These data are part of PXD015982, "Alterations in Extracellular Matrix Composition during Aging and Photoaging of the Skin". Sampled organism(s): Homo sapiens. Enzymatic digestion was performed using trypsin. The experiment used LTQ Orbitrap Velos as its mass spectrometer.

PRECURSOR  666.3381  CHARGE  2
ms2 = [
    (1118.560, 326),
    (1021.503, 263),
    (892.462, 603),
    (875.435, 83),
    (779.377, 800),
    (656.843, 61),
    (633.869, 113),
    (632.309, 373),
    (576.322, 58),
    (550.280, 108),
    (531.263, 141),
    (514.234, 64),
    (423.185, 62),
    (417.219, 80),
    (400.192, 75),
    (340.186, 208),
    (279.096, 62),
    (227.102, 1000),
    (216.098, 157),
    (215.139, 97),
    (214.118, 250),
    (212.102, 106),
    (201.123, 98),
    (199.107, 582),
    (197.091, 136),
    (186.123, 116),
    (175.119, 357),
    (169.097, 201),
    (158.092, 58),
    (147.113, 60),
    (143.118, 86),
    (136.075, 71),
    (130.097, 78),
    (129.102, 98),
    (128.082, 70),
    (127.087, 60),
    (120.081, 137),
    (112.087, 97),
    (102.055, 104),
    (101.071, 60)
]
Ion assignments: [(101.071, "imm Q"), (102.055, "imm E"), (112.087, "imm R-NH3"), (120.081, "imm F"), (158.092, "y1-NH3"), (175.119, "y1"), (186.123, "a2"), (197.091, "b2-NH3"), (199.107, "internal PE-CO"), (212.102, "internal NP"), (214.118, "b2"), (216.098, "internal TN"), (227.102, "internal PE"), (340.186, "internal PEI"), (400.192, "y3-NH3"), (417.219, "y3"), (423.185, "b4-NH3"), (514.234, "y4-NH3"), (531.263, "y4"), (632.309, "y5"), (779.377, "y6"), (875.435, "y7-NH3"), (892.462, "y7"), (1021.503, "y8"), (1118.560, "y9")]
Best match: VNPEIFTNNQR
Confidence: 0.99
Mods: none; Calculated monoisotopic mass: 1330.6630 Da; Precursor mass error: -1.0 ppm; Matched intensity: 83%; Backbone bonds with an ion: 8 of 10; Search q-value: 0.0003; Taxon: Homo sapiens; Neutral mass: 1330.662 Da; Order taken from the database: V1-N2, N9-Q10